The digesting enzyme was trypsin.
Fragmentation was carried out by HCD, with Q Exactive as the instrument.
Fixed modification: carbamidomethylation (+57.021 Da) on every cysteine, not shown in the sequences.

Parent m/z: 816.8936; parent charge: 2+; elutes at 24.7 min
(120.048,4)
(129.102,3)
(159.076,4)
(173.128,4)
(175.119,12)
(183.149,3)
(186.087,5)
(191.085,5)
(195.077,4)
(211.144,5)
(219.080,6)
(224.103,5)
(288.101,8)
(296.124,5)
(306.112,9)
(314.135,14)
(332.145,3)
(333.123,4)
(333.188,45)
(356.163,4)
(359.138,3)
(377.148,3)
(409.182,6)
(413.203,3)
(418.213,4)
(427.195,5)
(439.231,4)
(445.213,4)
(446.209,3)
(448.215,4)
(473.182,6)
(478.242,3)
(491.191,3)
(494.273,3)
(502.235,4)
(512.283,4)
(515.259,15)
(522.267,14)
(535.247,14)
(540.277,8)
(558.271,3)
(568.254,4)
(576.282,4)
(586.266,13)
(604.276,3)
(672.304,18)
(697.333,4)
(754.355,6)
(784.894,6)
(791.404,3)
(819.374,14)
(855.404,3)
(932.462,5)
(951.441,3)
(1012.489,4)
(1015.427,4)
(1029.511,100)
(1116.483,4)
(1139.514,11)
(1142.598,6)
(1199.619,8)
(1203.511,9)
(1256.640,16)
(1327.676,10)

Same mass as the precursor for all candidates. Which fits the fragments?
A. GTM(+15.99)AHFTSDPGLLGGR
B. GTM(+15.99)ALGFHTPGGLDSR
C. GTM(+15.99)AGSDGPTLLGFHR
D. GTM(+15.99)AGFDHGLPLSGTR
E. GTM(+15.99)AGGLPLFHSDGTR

Answer: E

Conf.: almost certain
Fragment annotation:
m/z 159.076: b2
m/z 175.119: y1
m/z 183.149: internal-LP-CO
m/z 186.087: internal-AGG
m/z 191.085: internal-M(+15.99)A-CO
m/z 211.144: internal-LP
m/z 219.080: internal-M(+15.99)A
m/z 288.101: b3-H2O
m/z 306.112: b3
m/z 333.123: internal-M(+15.99)AGG
m/z 333.188: y3
m/z 359.138: b4-H2O
m/z 377.148: b4
m/z 427.195: b6-CH4SO
m/z 448.215: y4
m/z 473.182: b6-H2O
m/z 491.191: b6
m/z 515.259: y9^2
m/z 535.247: y5
m/z 540.277: b7-CH4SO
m/z 576.282: a7
m/z 586.266: b7-H2O
m/z 604.276: b7
m/z 672.304: y6
m/z 784.894: precursor-CH4SO^2
m/z 819.374: y7
m/z 932.462: y8
m/z 1012.489: y9-NH3
m/z 1029.511: y9
m/z 1142.598: y10
m/z 1199.619: y11
m/z 1256.640: y12
m/z 1327.676: y13
Likely co-fragmented peptide: ETTVSTCTGVEM(+15.99)FR (2+, m/z 817.36): b3 332.145, y5 697.333, y6 754.355, y7 855.404, y8 1015.427, y9 1116.483, y10 1203.511